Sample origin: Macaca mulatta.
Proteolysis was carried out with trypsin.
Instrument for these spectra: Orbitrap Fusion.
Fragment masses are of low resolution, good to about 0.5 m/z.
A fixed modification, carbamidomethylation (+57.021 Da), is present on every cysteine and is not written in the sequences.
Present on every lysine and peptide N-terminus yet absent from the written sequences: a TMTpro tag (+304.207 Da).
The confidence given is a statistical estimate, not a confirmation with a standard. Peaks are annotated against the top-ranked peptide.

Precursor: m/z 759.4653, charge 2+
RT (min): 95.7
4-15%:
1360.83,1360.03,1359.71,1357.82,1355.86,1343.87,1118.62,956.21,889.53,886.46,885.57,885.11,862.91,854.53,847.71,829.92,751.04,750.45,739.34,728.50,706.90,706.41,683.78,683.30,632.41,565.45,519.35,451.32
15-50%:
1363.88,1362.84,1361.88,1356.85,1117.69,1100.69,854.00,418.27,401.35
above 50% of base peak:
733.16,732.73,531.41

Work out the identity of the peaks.
y3: 401.35
y9: 1100.69
b1: 418.27
b2: 519.35
b3: 632.41
b5: 889.53
b7: 1117.69
b9: 1343.87
y6-H2O: 739.34
p-H2O++: 750.45
b7 M+1: 1118.62

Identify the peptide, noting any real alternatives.
LTLEQIDLIR (prob. 0.99)